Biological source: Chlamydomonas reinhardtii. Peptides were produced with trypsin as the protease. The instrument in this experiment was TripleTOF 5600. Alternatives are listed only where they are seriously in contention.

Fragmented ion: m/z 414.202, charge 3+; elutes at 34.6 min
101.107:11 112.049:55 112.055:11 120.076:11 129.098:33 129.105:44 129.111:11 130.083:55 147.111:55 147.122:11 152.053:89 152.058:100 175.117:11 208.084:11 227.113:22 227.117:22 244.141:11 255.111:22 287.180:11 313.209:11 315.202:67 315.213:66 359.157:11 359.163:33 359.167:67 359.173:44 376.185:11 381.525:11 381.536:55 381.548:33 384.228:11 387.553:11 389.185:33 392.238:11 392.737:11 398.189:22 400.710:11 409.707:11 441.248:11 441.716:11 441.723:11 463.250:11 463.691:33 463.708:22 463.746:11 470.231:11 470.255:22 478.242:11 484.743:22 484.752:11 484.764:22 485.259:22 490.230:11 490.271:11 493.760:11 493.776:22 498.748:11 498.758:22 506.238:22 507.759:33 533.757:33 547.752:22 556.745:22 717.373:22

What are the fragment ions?
147.111 → y1 +K
315.202 → y3 +PA
441.716 → y7++
244.141 → b2 +SR
359.167 → b3 +D
506.238 → b4 +F
463.691 → b7++ +PRS(ph)
547.752 → b9++ +PA
384.228 → y4-H3PO4
359.173 → y6-H2O++
490.230 → y8-H2O++
227.113 → b2-NH3
498.758 → b9-H3PO4++
478.242 → a4
381.536 → precursor-H3PO4+++
101.107 → imm. K

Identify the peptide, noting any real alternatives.
SRDFPRS(ph)PAK (very high, 98%)

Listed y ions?
y1, y3 and y7.

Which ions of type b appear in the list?
b2, b3, b4, b7 and b9.

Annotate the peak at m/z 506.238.
m/z 506.238 = b4; the first 4 residues (SRDF), charge 1+.

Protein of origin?
CTP synthase (CHLRE_09g406050v5, A0A2K3DF88), residues 563 to 572.